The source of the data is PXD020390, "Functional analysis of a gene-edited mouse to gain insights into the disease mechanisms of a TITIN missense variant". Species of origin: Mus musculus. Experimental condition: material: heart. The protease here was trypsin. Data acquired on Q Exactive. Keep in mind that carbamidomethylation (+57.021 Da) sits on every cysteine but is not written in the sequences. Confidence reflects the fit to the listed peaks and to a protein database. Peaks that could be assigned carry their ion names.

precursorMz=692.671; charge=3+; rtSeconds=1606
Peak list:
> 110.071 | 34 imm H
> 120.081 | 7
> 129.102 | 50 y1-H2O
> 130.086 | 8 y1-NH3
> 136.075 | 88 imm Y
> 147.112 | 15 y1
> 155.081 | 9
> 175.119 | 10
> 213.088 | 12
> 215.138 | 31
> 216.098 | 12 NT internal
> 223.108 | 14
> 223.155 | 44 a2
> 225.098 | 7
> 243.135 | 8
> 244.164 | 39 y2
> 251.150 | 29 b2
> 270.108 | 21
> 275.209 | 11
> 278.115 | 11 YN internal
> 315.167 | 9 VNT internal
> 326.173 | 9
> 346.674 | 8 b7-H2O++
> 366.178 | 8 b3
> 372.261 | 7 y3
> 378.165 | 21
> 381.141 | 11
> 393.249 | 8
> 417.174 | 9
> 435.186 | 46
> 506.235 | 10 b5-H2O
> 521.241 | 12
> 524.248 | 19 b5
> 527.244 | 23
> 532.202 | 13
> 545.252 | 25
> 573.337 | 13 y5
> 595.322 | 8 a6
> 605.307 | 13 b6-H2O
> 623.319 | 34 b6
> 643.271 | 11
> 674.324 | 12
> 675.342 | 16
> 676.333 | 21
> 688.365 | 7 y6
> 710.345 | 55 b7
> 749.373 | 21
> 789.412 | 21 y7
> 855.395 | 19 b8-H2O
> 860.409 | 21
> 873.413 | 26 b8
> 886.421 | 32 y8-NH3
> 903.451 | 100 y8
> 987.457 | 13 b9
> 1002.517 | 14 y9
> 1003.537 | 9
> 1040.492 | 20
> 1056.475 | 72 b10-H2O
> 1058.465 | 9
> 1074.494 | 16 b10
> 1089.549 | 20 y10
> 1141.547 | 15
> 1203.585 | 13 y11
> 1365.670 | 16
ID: HIN[+0.9840]GTVSYNSVNTDNSKPK 0.99
PTMs: deamidation on N3 | Calculated mass: 2074.9920 Da | Explained intensity: 64% | Backbone bonds with an ion: 15 of 18 | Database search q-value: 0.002 | Source protein: Leiomodin-2 (Lmod2, Q3UHZ5) | Residues: 150-168 | Species: Mus musculus | Residues the ladder does not order: H1-I2, G4-T5, N15-S16